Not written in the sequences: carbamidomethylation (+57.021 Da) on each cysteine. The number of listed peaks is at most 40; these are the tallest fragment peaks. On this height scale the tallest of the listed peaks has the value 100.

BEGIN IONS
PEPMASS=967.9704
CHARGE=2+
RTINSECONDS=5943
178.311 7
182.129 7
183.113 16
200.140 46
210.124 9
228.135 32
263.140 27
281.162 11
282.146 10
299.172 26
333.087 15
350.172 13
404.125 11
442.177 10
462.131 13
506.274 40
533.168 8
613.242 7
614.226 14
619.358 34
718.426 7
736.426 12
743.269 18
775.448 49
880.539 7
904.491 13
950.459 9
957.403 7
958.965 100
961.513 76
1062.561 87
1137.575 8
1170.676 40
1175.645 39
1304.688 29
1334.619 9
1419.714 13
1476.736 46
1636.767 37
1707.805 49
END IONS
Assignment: QVACGDELTGEGVIRSPF
Probability: 0.99
Alternatives: none
Modified residues: only the fixed ones; Chemical formula: C82H131N23O29S; Calculated monoisotopic mass: 1933.9204 Da; Precursor error: +3.0 ppm; Precursor neutral mass: 1933.926 Da; Order not shown by the fragments: Q1-V2, P17-F18
Peak assignments: precursor-18^2 at 958.965 | y10 at 1062.561 | y9 at 961.513 | y7 at 775.448 | y16 at 1707.805 | y14 at 1476.736 | a2 at 200.140 | y4 at 506.274 | y11 at 1175.645 | y15 at 1636.767 | y5 at 619.358 | b2 at 228.135 | y12 at 1304.688 | y2 at 263.140 | b3 at 299.172 | b7-17 at 743.269 | CGD internal at 333.087 | b6-17 at 614.226 | CGDE internal at 462.131 | y13 at 1419.714 | y8 at 904.491 | y3 at 350.172 | ACGD internal at 404.125 | b3-18 at 281.162 | b4-17 at 442.177 | b3-17 at 282.146 | b2-18 at 210.124 | b9-17 at 957.403 | b6-18 at 613.242 | y6 at 718.426

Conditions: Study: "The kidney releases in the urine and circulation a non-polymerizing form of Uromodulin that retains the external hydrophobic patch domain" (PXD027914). The sample is from Homo sapiens. Recorded for this sample: method: Orbitrap Fusion Lumos, chymotrypsin digest, EThcD. Proteins were digested with chymotrypsin. Which fragmentation method? HCD.